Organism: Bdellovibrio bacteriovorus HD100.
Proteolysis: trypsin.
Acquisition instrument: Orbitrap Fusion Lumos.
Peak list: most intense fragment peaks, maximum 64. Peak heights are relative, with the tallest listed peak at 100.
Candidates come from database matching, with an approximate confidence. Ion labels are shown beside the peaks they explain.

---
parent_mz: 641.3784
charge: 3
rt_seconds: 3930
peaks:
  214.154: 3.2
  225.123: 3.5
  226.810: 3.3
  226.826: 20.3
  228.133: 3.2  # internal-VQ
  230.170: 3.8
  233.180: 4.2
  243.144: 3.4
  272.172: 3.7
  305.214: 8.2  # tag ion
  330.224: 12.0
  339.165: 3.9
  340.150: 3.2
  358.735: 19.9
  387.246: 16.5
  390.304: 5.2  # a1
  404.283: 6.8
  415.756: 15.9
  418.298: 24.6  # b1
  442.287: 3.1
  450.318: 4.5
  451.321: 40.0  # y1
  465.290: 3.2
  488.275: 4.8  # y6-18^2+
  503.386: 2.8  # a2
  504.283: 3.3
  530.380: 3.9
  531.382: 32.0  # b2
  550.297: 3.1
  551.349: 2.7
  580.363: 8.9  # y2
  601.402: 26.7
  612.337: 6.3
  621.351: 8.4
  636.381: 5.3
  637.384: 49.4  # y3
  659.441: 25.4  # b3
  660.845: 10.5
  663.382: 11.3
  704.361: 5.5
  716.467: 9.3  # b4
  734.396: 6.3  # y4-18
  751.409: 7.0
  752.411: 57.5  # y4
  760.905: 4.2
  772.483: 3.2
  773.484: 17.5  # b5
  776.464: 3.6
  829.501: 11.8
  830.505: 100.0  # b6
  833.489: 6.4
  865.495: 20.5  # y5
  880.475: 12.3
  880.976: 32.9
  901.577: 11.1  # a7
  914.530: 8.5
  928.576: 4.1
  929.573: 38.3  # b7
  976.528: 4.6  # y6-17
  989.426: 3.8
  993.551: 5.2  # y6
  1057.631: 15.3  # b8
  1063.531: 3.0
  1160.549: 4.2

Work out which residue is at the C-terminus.
Lysine, written K.

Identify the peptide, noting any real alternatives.
(tmtpro)-LIQGGGVQIDGEK(tmtpro)
Reliability: 99%
Probable co-eluting peptide: (tmtpro)-MGGLLGVSNGSDQEPR (3+), giving 272.17 (y2) | 550.30 (b3) | 663.38 (b4) | 776.46 (b5) | 833.49 (b6) | 989.43 (y9)